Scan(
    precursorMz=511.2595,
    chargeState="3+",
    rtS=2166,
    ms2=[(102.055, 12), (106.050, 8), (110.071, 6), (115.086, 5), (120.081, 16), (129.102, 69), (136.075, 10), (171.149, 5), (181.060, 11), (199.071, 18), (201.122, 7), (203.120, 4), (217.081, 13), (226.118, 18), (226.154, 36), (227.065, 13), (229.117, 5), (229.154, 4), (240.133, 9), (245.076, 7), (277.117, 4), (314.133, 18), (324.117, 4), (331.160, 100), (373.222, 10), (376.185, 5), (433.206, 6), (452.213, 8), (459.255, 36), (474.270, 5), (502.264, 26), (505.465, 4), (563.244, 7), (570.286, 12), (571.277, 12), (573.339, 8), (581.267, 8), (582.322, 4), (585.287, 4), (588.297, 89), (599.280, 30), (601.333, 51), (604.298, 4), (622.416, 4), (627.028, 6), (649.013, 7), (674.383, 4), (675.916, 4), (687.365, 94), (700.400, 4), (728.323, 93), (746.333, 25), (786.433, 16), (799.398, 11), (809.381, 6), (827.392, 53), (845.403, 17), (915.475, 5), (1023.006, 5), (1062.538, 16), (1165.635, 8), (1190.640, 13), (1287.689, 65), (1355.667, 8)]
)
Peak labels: [(106.050, "y1"), (331.160, "y3"), (459.255, "y4"), (588.297, "y5"), (687.365, "y6"), (786.433, "y7"), (915.475, "y8"), (1062.538, "y9"), (1190.640, "y10"), (1287.689, "y11"), (245.076, "b2"), (746.333, "b6"), (845.403, "b7"), (570.286, "y5-H2O"), (227.065, "b2-H2O"), (324.117, "b3-H2O"), (452.213, "b4-H2O"), (599.280, "b5-H2O"), (728.323, "b6-H2O"), (827.392, "b7-H2O"), (102.055, "a1"), (217.081, "a2"), (314.133, "a3"), (201.122, "EV-CO internal"), (226.118, "PQ internal"), (226.154, "PK internal"), (229.117, "EV internal"), (277.117, "FE internal"), (373.222, "PKF internal"), (376.185, "FEV internal"), (502.264, "PKFE internal"), (601.333, "PKFEV internal"), (700.400, "PKFEVV internal"), (120.081, "immonium F")]
Top candidate: EDPKFEVVEKPQS (99%)
Formula: C68H106N16O24; Backbone bonds with an ion: 10 of 12; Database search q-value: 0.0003; Protein match: ATP synthase peripheral stalk subunit F6, mitochondrial (ATP5PF, P02721); Residues: 96-108; Species: Bos taurus; Neutral mass: 1530.757 Da; Residues the ladder does not order: E1-D2, P11-Q12

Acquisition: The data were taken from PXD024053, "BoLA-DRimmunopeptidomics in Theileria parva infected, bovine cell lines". The sample is from Bos taurus. The spectra come from peptides that were not subjected to protease digestion.